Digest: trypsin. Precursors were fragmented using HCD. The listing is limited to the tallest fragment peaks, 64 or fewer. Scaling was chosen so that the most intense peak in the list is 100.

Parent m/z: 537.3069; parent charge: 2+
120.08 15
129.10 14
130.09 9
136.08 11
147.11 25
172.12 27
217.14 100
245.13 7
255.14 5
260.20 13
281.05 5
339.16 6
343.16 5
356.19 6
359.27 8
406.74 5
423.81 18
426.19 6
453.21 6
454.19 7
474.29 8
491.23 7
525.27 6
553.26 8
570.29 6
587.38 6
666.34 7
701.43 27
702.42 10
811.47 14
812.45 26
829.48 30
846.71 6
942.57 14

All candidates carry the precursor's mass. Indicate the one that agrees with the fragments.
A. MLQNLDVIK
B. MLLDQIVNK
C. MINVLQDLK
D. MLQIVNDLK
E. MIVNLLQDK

A: MLQNLDVIK.

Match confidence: almost certain, 99%
Annotation:
y1-H2O	129.10
y1-NH3	130.09
y1	147.11
a2	217.14
b2	245.13
y2	260.20
int(LQN)	356.19
y3	359.27
y4	474.29
y5	587.38
y6	701.43
y7-H2O	811.47
y7-NH3	812.45
y7	829.48
y8	942.57